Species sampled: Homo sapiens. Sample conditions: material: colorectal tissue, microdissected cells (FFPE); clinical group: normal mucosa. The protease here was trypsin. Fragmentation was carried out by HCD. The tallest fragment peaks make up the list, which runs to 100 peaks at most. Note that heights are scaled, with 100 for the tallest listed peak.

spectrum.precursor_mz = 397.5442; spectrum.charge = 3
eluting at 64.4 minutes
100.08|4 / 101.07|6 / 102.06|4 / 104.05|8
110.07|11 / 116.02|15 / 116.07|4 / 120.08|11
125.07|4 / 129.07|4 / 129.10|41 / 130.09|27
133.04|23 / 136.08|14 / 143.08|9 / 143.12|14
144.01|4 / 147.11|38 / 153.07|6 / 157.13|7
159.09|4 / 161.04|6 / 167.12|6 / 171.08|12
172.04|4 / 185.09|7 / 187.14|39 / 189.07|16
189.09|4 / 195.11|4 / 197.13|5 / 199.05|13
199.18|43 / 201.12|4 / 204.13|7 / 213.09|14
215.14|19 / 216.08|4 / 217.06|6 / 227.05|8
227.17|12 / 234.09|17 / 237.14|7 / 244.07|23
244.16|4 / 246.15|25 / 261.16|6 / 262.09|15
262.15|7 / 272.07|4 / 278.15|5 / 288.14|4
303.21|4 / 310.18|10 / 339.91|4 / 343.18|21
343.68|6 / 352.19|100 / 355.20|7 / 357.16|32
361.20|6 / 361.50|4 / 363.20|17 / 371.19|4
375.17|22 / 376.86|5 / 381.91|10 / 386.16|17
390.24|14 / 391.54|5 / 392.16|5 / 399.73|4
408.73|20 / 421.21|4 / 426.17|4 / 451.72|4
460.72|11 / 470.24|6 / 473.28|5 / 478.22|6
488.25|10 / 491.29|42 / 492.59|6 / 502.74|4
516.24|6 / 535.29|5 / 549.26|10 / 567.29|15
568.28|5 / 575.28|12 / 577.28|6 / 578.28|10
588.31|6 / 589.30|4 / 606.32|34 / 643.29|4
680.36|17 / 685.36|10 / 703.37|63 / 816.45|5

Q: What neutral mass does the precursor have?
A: The m/z less the proton mass (1.00728), all multiplied by 3, is 1189.611 Da.

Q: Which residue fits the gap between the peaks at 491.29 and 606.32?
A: The separation is 115.03, consistent with aspartate (D) at residue mass 115.03.

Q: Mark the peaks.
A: y1-H2O = 129.10; y1-NH3 = 130.09; a1 = 133.04; y1 = 147.11; int. TS-H2O = 171.08; int. PD-CO = 185.09; int. TI-CO = 187.14; int. TS = 189.09; int. TI-H2O = 197.13; int. IL-CO = 199.18; int. PD = 213.09; int. TI = 215.14; int. IL = 227.17; a2 = 234.09; y4-H2O++ = 237.14; b2-H2O = 244.07; y4++ = 246.15; b2 = 262.09; y6-H2O++ = 343.18; y6-NH3++ = 343.68; y6++ = 352.19; b3-H2O = 357.16; b3 = 375.17; y3 = 390.24; prec-H2O+++ = 391.54; y7-H2O++ = 399.73; y7++ = 408.73; b4-H2O = 470.24; b4 = 488.25; y4 = 491.29; b5-H2O = 567.29; y5-H2O = 588.31; y5 = 606.32; y6-H2O = 685.36; y6 = 703.37; y7 = 816.45

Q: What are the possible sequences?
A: C[Carbamidomethyl]TILPDTSRK
Assignment confidence: 0.99

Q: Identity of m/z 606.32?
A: What appears at m/z 606.32 is y5, namely the last 5 residues (DTSRK), charge 1+.